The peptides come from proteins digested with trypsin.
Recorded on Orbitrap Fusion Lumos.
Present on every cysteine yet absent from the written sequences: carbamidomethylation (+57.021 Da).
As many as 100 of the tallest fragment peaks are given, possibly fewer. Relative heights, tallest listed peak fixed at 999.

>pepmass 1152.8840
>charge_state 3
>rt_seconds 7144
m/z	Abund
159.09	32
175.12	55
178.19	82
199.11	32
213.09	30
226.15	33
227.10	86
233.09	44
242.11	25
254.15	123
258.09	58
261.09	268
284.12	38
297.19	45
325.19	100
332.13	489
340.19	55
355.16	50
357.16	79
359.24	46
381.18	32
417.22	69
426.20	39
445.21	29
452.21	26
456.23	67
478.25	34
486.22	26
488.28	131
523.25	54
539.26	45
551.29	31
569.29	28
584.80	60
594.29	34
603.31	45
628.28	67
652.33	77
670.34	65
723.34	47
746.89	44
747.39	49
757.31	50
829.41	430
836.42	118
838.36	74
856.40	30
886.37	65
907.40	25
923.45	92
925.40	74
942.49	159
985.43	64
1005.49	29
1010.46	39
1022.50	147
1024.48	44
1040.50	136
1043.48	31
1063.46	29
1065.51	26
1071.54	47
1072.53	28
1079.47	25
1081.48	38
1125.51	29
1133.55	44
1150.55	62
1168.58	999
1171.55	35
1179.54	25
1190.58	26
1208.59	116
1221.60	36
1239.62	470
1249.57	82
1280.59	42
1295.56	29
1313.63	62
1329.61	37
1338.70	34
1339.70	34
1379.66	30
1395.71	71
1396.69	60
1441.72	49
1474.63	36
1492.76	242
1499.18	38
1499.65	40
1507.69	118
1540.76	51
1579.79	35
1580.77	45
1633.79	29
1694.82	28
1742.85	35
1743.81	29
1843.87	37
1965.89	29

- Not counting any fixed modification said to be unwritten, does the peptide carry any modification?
  No modifications to list.

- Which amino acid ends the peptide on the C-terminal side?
  Arginine (R).

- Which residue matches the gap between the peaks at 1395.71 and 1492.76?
  Observed 97.05, residue mass 97.05, matched to proline (P).

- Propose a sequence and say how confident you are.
  AIGPTETPSWPAPDAAAEDSPGVAPELPEDEAIR (prob. 0.99)

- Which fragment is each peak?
  m/z 1168.58: y10
m/z 1239.62: y11
m/z 829.41: y7
m/z 1492.76: y14
m/z 942.49: y8
m/z 1022.50: b10-H2O
m/z 1040.50: b10
m/z 488.28: y4
m/z 254.15: int(PGV)
m/z 836.42: b9-H2O
m/z 1208.59: b12
m/z 325.19: int(PGVA)
m/z 227.10: int(PE)
m/z 652.33: b7-H2O
m/z 1395.71: y13
m/z 670.34: b7
m/z 584.80: y10++
m/z 175.12: y1
m/z 340.19: int(PEL)
m/z 523.25: int(PAPDAA)
m/z 355.16: int(APDA)
m/z 747.39: y14++ isotope
m/z 359.24: y3
m/z 603.31: y5
m/z 746.89: y14++
m/z 426.20: int(PDAAA)
m/z 284.12: int(APD)
m/z 1221.60: y11-H2O
m/z 1579.79: y15
m/z 1339.70: y12 isotope
m/z 1338.70: y12
m/z 199.11: int(PT)
m/z 159.09: imm. W
m/z 381.18: int(PAPD)
m/z 551.29: b6-H2O
m/z 213.09: int(PD)
m/z 1633.79: b17
m/z 1694.82: y16
m/z 1190.58: b12-H2O
m/z 452.21: int(PAPDA)
m/z 242.11: int(SPG)

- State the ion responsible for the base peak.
  The signal at m/z 1168.58 is annotated y10: the last 10 residues (PELPEDEAIR), charge 1+.